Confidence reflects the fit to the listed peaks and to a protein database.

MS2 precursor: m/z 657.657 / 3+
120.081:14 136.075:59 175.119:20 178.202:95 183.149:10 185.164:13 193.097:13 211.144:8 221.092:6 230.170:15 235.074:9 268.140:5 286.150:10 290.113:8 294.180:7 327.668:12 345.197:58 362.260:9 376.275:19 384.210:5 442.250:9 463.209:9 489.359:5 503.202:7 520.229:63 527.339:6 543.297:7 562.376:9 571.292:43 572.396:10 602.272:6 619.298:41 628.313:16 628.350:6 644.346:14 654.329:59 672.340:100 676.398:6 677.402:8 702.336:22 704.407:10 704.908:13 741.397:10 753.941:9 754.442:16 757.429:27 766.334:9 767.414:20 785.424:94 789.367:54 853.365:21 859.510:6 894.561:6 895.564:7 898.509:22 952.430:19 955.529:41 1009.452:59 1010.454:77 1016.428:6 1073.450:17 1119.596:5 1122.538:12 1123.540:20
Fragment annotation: y1 +R = 175.12; y3 +C[Carbamidomethyl]Q = 463.21; y4 +G = 520.23; y5 +V = 619.30; y6 +M[Oxidation] = 766.33; y7 +S = 853.37; y8 +Y = 1016.43; y9 +G = 1073.45; b1 +[TMT6plex]-D = 345.20; b2 +P = 442.25; b3 +E = 571.29; b4 +T = 672.34; b5 +L = 785.42; b6 +L = 898.51; b7 +G = 955.53; y2-NH3 = 286.15; y4-NH3 = 503.20; y5-NH3 = 602.27; y6-CH4SO = 702.34; y7-CH4SO = 789.37; y8-CH4SO = 952.43; y9-CH4SO = 1009.45; y10-CH4SO = 1122.54; b4-H2O = 654.33; b5-H2O = 767.41; a3 = 543.30; a4 = 644.35; a5 = 757.43; int GY-CO = 193.10; int GY = 221.09; int SM[Oxidation] = 235.07; immonium Y = 136.08; intact tag = 230.17
Candidates, best first:
  [TMT6plex]-DPETLLGYSM[Oxidation]VGC[Carbamidomethyl]QR (0.99)
Formula: C80[13C]4H136N21[15N]O28S2
Matched intensity: 68%
Taxon: Mus musculus
Neutral mass: 1969.949 Da
Residues whose order the peaks leave open: C13-Q14

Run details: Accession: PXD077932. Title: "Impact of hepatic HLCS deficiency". organism=Mus musculus. Recorded for this sample: run type: fraction series; material: liver; genotype: Hlcs floxed; time: 24 h fasted; tmt mix: eGFP-injected control and iCre-injected Hlcs liver knockout; fraction: 3. Digested with trypsin. Measured on Orbitrap Fusion Lumos (HCD).